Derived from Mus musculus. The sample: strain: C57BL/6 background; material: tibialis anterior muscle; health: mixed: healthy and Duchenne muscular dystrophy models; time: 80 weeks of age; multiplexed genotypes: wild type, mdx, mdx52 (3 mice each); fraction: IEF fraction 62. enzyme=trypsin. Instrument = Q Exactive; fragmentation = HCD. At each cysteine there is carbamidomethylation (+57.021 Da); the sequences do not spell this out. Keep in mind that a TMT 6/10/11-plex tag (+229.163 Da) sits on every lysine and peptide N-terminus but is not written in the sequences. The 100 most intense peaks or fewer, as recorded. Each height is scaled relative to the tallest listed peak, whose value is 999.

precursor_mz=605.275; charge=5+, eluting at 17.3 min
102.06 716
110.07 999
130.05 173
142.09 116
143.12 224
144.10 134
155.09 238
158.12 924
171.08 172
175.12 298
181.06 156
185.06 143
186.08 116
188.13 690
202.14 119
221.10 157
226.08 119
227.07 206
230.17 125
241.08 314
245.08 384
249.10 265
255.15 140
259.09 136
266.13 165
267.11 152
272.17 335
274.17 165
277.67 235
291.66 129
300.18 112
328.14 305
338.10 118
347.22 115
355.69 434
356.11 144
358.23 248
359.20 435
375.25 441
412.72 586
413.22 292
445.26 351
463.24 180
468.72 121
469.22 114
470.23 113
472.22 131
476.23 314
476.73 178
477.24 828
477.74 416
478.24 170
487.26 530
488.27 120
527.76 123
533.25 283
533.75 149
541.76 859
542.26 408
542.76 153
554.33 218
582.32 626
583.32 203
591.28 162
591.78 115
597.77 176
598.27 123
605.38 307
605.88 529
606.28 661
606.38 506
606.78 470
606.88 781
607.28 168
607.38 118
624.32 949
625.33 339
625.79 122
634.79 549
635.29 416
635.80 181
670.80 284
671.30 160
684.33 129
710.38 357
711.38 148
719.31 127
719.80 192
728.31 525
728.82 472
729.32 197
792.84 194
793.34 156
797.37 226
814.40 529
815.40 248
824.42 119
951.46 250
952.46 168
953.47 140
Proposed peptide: QSHQNEEEEDEAVSTEHW[Trp->Kynurenin]HQSPR
Estimated probability: 0.90
Modifications: oxidation to kynurenine on W18 | Bonds covered: 20 of 22 | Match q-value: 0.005 | Measured neutral mass: 3021.339 Da
Peak annotations:
mz,ion
102.06,immonium E
110.07,immonium H
175.12,y1
227.07,internal ED-H2O
230.17,intact tag
241.08,internal EE-H2O
245.08,internal ED
249.10,internal EH-H2O
255.15,y2-NH3
259.09,internal EE
266.13,internal HQ
267.11,internal EH
272.17,y2
291.66,b3^2
328.14,internal HW[Trp->Kynurenin]
355.69,b4^2
358.23,b1
359.20,y3
412.72,b5^2
413.22,b5^2 iso1
445.26,b2
468.72,b6-NH3^2
469.22,b6-NH3^2 iso1
470.23,y4-NH3
476.23,y7^2
476.73,y7^2 iso1
477.24,b6^2
477.74,b6^2 iso1
478.24,b6^2 iso2
487.26,y4
488.27,y4 iso1
533.25,b7-NH3^2
533.75,b7-NH3^2 iso1
541.76,b7^2
542.26,b7^2 iso1
542.76,b7^2 iso2
554.33,a3
582.32,b3
583.32,b3 iso1
591.28,y9^2
591.78,y9^2 iso1
597.77,b8-NH3^2
598.27,b8-NH3^2 iso1
624.32,y5
625.33,y5 iso1
625.79,y10-H2O^2
634.79,y10^2
635.29,y10^2 iso1
635.80,y10^2 iso2
670.80,b9^2
671.30,b9^2 iso1
684.33,y11^2
710.38,b4
711.38,b4 iso1
719.31,b10-H2O^2
719.80,b10-NH3^2
728.31,b10^2
728.82,b10^2 iso1
729.32,b10^2 iso2
792.84,b11^2
793.34,b11^2 iso1
797.37,y6-NH3
814.40,y6
815.40,y6 iso1
824.42,b5
951.46,y7
952.46,y7 iso1
953.47,y7 iso2